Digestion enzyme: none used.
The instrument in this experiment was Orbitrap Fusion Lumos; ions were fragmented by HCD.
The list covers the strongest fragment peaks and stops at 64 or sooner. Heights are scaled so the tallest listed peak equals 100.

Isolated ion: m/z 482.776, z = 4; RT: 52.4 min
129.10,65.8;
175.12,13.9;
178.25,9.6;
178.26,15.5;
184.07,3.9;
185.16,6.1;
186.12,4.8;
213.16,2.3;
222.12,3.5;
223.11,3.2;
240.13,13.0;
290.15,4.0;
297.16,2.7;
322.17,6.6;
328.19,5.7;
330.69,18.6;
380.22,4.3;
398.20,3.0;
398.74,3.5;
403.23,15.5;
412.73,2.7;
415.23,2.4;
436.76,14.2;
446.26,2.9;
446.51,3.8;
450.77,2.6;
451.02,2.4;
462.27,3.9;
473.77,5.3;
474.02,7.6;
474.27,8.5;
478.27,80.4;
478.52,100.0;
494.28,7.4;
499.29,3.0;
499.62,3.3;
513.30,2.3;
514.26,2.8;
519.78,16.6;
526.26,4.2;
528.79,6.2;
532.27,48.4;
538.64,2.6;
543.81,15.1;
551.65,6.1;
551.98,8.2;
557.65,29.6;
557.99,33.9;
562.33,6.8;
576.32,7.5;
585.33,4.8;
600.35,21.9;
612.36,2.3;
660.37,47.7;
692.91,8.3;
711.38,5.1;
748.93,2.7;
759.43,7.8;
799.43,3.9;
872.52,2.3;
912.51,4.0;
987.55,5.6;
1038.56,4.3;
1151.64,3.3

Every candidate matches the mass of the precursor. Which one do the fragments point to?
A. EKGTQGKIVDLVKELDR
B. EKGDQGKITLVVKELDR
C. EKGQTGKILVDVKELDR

A

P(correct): 0.99
What each peak is:
175.12,y1
290.15,y2
403.23,y3
532.27,y4
660.37,y5
330.69,y5++
759.43,y6
380.22,y6++
872.52,y7
436.76,y7++
987.55,y8
494.28,y8++
543.81,y9++
600.35,y10++
692.91,y12++
462.27,y12+++
538.64,y14+++
557.65,y15+++
528.79,b10++
585.33,b11++
514.26,y4-H2O
322.17,y5-NH3++
240.13,b2-H2O
297.16,b3-H2O
398.20,b4-H2O
526.26,b5-H2O
711.38,b7-H2O
412.73,b8-H2O++
1038.56,b10-H2O
519.78,b10-H2O++
1151.64,b11-H2O
576.32,b11-H2O++
478.27,precursor-H2O++++
478.52,precursor-NH3++++
185.16,internal IV-CO
186.12,internal KG
213.16,internal IV
328.19,internal IVD
415.23,internal KGTQ
557.99,y15+++ isotope